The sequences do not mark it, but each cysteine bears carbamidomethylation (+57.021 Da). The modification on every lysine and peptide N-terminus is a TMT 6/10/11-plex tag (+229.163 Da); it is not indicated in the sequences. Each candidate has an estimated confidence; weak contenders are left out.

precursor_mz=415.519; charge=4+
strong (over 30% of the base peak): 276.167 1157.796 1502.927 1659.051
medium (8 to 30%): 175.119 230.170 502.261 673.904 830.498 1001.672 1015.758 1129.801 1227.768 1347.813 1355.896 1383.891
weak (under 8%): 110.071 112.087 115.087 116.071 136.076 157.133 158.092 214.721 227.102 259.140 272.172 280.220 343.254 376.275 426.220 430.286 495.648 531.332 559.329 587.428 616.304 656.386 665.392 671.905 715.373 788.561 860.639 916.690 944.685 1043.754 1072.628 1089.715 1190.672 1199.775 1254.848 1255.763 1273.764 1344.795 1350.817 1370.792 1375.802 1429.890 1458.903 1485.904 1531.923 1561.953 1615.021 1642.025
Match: KKVNPETR
Reliability: 0.99
Other contenders: none
PTMs: only the fixed ones | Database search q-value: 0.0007 | Source protein: Surfeit locus protein 1 (SURF1, Q15526) | Location: 185-192 | Protein's organism: Homo sapiens | Neutral mass: 1658.047 Da | Stretches of unproven order: none
Ions assigned: 112.087 [R-17 immonium], 158.092 [y1-17], 175.119 [y1], 230.170 [tag ion], 259.140 [y2-17], 276.167 [y2], 495.648 [b7^3+], 502.261 [y4], 587.428 [b1], 616.304 [y5], 715.373 [y6], 916.690 [a2], 944.685 [b2], 1015.758 [a3], 1043.754 [b3], 1072.628 [y7], 1129.801 [a4], 1157.796 [b4], 1254.848 [b5], 1355.896 [a6], 1383.891 [b6], 1659.051 [precursor]

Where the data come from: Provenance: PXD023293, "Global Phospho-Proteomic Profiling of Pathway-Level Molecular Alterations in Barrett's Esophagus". The analysed material came from Homo sapiens. Conditions of this sample: material: esophageal biopsy; multiplexed: Barrett's esophagus, paired adjacent normal and non-Barrett's control biopsies. Protease used: trypsin. The experiment used Q Exactive HF-X as its mass spectrometer. The peak lists were processed by MaxQuant, which moves fragments of known charge to their 1+ m/z.